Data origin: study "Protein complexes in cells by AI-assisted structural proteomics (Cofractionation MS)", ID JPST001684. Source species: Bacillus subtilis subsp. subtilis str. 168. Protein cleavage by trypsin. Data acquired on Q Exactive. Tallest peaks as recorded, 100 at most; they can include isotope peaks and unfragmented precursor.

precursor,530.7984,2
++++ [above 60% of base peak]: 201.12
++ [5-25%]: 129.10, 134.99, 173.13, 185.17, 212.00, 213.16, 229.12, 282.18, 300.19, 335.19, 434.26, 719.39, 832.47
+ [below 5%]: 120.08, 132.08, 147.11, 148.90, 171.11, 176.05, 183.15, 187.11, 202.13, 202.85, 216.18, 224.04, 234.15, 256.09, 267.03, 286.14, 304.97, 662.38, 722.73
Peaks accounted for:
147.11 → y_1
234.15 → y_2
335.19 → y_3
434.26 → y_4
662.38 → y_6
719.39 → y_7
832.47 → y_8
229.12 → b_2
129.10 → y_1-H2O
201.12 → a_2
171.11 → int(LG)
282.18 → int(VVT-H2O)
286.14 → int(GEV)
300.19 → int(VVT)
202.13 → a_2 isotope
Top candidate: DILGEVVTSK
Probability correct: 99%
Close rivals: -
Modified residues: none
Formula: C46H81N11O17
Mass error: +1.0 ppm
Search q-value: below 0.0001
Measured neutral mass: 1059.582 Da
Stretches of unproven order: D1-I2, E5-V6